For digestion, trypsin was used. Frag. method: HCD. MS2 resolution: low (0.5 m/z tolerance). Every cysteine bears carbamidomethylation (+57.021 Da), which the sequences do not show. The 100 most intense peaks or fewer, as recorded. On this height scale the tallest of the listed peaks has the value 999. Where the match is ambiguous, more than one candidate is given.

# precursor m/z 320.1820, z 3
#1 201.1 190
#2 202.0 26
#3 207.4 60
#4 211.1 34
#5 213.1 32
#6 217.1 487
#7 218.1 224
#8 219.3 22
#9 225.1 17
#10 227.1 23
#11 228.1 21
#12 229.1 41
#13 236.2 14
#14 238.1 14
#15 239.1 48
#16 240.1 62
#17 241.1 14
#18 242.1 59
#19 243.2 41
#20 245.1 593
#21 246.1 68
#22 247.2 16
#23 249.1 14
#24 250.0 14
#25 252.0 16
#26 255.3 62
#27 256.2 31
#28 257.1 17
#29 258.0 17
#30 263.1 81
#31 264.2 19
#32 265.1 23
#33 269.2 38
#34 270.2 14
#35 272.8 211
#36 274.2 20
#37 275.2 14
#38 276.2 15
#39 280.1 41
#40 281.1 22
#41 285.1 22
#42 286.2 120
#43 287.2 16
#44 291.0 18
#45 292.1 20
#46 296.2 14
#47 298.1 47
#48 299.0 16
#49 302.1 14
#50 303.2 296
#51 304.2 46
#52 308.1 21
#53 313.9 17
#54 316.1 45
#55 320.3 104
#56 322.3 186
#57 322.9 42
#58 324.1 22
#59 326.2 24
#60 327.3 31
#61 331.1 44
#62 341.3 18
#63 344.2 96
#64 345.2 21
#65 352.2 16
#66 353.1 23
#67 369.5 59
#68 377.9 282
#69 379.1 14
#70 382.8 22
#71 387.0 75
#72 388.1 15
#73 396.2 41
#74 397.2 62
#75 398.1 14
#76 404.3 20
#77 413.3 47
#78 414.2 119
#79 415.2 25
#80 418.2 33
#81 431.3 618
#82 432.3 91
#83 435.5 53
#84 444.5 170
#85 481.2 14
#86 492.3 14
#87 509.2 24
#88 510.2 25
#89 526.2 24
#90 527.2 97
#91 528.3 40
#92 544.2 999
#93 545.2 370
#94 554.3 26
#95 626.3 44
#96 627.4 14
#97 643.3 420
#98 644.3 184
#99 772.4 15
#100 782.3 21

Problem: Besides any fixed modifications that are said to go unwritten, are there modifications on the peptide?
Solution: Nope.

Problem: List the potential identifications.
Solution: ADEVLQKR
Chance of being right: 99%
Next best: nothing close

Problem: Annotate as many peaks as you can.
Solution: 272.8 -> y4^2+, 286.2 -> y2-NH3, 303.2 -> y2, 316.1 -> b3, 322.3 -> y5^2+, 377.9 -> y6-H2O^2+, 414.2 -> y3-NH3, 431.3 -> y3, 432.3 -> y3 iso1, 444.5 -> y7^2+, 527.2 -> y4-NH3, 544.2 -> y4, 545.2 -> y4 iso1, 643.3 -> y5, 644.3 -> y5 iso1

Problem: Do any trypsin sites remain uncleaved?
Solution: The chain stayed uncut after K7, which makes 1.